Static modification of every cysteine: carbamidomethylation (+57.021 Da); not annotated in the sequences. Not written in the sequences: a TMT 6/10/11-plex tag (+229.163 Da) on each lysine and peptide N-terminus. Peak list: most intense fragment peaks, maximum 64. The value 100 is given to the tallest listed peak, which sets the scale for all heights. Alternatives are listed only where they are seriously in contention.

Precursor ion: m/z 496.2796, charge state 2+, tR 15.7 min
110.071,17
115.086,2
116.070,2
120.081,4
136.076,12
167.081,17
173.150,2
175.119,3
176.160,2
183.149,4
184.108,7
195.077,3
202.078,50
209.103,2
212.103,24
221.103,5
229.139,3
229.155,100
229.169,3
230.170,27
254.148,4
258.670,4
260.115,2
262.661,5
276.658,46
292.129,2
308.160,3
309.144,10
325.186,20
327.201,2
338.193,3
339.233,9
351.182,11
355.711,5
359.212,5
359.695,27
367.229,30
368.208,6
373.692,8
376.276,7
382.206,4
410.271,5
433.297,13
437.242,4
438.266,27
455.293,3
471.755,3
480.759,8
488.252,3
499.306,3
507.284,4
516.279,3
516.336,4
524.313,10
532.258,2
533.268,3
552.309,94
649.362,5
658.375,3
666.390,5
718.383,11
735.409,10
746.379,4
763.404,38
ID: HANPNPL, likely, 80%
Measured neutral mass: 990.545 Da
Ions assigned:
110.071 immonium H
184.108 int. NP-CO
212.103 int. NP
229.155 y2
230.170 whole tag
325.186 b4²⁺
339.233 a1
367.229 b1
373.692 b5-NH3²⁺
382.206 b5²⁺
410.271 a2
438.266 b2
524.313 a3
552.309 b3
649.362 b4
735.409 a5
746.379 b5-NH3
763.404 b5

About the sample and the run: Source organism: Chryseobacterium sp. P567. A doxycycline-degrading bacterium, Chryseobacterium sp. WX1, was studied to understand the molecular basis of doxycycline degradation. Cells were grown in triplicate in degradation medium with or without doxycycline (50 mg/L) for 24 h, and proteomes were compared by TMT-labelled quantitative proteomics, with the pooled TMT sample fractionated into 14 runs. Sample conditions: strain: WX1; material: cells; time: 24 h; medium: doxycycline degradation medium. The sample was digested using trypsin. How were the spectra acquired? On Orbitrap Exploris 480, using HCD.